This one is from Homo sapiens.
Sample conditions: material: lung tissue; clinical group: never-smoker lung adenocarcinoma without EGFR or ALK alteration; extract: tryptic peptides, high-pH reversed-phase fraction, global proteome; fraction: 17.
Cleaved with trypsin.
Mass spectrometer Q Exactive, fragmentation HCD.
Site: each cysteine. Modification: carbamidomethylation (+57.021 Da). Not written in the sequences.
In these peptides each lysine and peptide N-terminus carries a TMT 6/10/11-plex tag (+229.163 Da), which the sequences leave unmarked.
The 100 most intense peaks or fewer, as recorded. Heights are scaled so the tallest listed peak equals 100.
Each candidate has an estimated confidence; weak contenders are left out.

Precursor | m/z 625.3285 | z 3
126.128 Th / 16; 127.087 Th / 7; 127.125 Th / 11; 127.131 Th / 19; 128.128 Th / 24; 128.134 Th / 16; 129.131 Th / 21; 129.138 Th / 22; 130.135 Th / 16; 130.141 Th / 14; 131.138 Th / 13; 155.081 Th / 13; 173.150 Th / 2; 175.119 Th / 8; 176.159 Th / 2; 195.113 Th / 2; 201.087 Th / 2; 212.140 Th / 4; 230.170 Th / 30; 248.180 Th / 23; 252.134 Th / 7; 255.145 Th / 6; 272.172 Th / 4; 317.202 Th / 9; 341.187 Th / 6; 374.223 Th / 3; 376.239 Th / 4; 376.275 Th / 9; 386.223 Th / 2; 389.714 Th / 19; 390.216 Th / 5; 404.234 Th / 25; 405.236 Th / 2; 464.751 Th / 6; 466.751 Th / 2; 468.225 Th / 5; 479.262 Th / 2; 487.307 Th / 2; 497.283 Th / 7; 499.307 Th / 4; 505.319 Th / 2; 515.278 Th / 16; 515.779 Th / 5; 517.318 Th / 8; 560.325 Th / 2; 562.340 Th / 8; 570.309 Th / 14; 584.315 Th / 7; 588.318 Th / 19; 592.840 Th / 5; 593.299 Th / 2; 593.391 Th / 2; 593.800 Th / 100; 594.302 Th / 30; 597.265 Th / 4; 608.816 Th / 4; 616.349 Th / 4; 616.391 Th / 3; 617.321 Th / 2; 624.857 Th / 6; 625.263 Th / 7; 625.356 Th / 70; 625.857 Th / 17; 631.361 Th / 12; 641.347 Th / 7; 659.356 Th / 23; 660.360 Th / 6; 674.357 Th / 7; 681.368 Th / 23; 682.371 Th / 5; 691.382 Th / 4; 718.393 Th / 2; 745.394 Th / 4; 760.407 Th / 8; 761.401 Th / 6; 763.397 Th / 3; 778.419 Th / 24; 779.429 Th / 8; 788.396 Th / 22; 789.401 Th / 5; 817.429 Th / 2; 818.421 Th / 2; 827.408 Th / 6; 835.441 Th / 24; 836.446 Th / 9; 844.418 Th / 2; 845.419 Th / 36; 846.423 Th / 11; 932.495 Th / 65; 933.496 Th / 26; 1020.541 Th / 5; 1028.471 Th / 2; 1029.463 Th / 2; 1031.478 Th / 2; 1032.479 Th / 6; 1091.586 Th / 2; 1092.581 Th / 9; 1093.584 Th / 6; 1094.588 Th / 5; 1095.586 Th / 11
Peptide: SSPSAEGPPGPPSGPAPR
Probability correct: 90%
Chemical formula: C78[13C]4H129N22[15N]O27
Calculated monoisotopic mass: 1872.9533 Da
Error: +5.5 ppm
Bonds covered: 14 of 17
Measured neutral mass: 1872.964 Da
Order not shown by the fragments: P3-S4, G14-A16
What each peak is: 126.128 is reporter, 127.087 is internal GP-CO, 127.125 is reporter, 127.131 is reporter, 128.128 is reporter, 128.134 is reporter, 129.131 is reporter, 129.138 is reporter, 130.135 is reporter, 130.141 is reporter, 131.138 is reporter, 155.081 is internal GP, 175.119 is y1, 195.113 is internal PP, 201.087 is internal AE, 230.170 is whole tag, 252.134 is internal GPP, 255.145 is y2-NH3, 272.172 is y2, 317.202 is b1, 341.187 is y7++, 376.239 is a2, 386.223 is b2-H2O, 389.714 is y8++, 390.216 is y8++ M+1, 404.234 is b2, 405.236 is b2 M+1, 466.751 is y10++, 497.283 is y5, 515.278 is y11++, 515.779 is y11++ M+1, 560.325 is a4, 570.309 is b4-H2O, 584.315 is y6, 588.318 is b4, 631.361 is a5, 641.347 is b5-H2O, 659.356 is b5, 660.360 is b5 M+1, 681.368 is y7, 682.371 is y7 M+1, 760.407 is y8-H2O, 761.401 is y8-NH3, 778.419 is y8, 779.429 is y8 M+1, 788.396 is b6, 789.401 is b6 M+1, 817.429 is y9-H2O, 818.421 is y9-NH3, 827.408 is b7-H2O, 835.441 is y9, 836.446 is y9 M+1, 845.419 is b7, 846.423 is b7 M+1, 932.495 is y10, 933.496 is y10 M+1